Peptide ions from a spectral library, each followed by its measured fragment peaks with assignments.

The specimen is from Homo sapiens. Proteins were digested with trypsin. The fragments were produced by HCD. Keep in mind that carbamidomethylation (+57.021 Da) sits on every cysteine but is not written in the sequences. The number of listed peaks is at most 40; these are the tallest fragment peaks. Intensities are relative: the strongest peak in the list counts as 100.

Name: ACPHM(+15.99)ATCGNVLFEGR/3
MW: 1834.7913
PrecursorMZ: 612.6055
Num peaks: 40
129.102 26
133.043 6 immonium C(cam)
147.113 8
175.120 7 y1
204.080 10 a2
215.048 12
232.075 21 b2
232.140 22 y2
235.119 10 internal PH
290.132 12
355.070 13
356.071 13
357.068 21
361.183 18 y3
508.252 80 y4
513.231 7
558.702 13 b10^2+
559.210 6
563.228 10
584.305 11
585.728 8
603.323 13 y5-18
608.238 8 b11^2+
621.335 100 y5
633.307 8
720.405 21 y6
779.352 12
785.308 7 b7
794.371 7
803.370 7
834.451 8 y7
843.422 8
885.332 11
891.473 14 y8
907.415 15
946.499 7
947.502 16
1051.507 7 y9
1094.560 15
1116.400 12 b10
Match confidence: 0.99